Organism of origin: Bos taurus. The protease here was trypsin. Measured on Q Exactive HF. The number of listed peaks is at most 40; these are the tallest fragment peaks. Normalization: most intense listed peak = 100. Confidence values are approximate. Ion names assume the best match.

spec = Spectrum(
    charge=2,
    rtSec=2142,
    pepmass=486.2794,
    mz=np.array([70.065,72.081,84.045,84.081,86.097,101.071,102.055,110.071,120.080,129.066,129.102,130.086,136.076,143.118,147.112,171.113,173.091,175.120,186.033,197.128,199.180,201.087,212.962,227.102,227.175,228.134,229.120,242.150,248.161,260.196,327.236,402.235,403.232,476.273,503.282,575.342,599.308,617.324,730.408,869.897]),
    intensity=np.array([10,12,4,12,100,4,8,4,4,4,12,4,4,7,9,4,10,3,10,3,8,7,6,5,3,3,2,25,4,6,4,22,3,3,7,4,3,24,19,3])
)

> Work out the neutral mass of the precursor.
Subtract 1.00728 from the m/z and multiply the result by 2: 970.544 Da.

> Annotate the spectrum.
147.112 → y_1
248.161 → y_2
402.235 → y_4
503.282 → y_5
617.324 → y_6
730.408 → y_7
129.066 → b_2
242.150 → b_3
129.102 → y_1-H2O
130.086 → y_1-NH3
599.308 → y_6-H2O
101.071 → a_2
143.118 → int(GL-CO)
171.113 → int(GL)
199.180 → int(LL-CO)
227.175 → int(LL)
228.134 → int(LN)
70.065 → imm P
84.081 → imm K-NH3
86.097 → imm L/I

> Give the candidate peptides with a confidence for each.
1. AGLLNTPGTK (very high, 99%)